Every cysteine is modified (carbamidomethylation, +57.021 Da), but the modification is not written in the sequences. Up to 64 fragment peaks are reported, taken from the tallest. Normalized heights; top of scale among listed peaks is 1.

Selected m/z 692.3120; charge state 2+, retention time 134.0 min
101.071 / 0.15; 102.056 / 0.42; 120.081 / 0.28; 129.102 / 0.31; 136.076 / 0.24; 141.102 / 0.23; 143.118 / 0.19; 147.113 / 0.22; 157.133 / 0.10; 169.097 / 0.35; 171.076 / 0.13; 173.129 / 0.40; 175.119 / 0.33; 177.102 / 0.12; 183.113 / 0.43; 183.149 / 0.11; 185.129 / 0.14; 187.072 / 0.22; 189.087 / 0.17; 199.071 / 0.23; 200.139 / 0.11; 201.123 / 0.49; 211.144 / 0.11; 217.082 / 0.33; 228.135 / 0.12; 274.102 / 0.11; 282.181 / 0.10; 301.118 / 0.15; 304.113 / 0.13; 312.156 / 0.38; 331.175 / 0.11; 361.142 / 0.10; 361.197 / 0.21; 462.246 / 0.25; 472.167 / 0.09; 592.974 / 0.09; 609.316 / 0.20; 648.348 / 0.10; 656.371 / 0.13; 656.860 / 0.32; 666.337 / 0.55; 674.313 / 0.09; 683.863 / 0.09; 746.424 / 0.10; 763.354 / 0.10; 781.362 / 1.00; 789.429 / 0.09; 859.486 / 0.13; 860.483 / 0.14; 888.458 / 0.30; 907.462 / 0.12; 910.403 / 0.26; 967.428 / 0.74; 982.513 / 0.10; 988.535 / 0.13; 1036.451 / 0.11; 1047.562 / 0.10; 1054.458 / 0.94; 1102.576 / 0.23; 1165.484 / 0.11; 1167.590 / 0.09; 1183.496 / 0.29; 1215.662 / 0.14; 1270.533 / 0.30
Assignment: LSESGEN[+0.9840]GFTWR 99%
PTMs: deamidation on N7; Calculated monoisotopic mass: 1382.6103 Da; Precursor error: -0.6 ppm; Intensity explained: 61%; Observed mass: 1382.609 Da
Assignments: 175.119 is y1, 361.197 is y2, 462.246 is y3, 609.316 is y4, 666.337 is y5, 781.362 is y6, 910.403 is y7, 967.428 is y8, 1054.458 is y9, 1183.496 is y10, 1270.533 is y11, 201.123 is b2, 763.354 is y6-H2O, 1036.451 is y9-H2O, 1165.484 is y10-H2O, 183.113 is b2-H2O, 312.156 is b3-H2O, 173.129 is a2, 187.072 is int. GE, 189.087 is int. SE-CO, 199.071 is int. SE-H2O, 217.082 is int. SE, 274.102 is int. ESG, 304.113 is int. SES, 102.056 is imm(E), 120.081 is imm(F)

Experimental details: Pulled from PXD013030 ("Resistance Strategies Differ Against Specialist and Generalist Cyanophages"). Conditions of this sample: organism: Synechococcus; treatment: cyanophage infection. Proteolysis was carried out with trypsin. The spectra come from Q Exactive, and fragmentation was by HCD.